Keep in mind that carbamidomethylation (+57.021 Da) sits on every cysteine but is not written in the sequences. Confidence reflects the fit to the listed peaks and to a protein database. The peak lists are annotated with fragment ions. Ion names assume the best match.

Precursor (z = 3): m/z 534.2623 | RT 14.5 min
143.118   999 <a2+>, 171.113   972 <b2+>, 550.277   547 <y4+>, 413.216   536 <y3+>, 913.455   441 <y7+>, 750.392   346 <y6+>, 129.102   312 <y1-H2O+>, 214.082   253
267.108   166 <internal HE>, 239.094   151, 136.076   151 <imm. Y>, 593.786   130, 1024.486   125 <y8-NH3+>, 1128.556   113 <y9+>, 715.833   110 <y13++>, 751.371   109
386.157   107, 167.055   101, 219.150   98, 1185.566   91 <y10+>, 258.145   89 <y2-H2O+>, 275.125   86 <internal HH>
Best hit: VAASSGSQYSIHHEK - 99%
PTMs: none
Formula: C68H105N21O24
Monoisotopic mass: 1599.7641 Da
Precursor error: +0.6 ppm
Matched intensity: 84%
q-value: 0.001
From protein: Drebrin-like protein (DPMN_098382, A0A9D4R6M6)
Location: 55-69
Organism: Dreissena polymorpha

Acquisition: The specimen is from Dreissena polymorpha. The peptides result from digestion with trypsin. These spectra were measured on Q Exactive HF.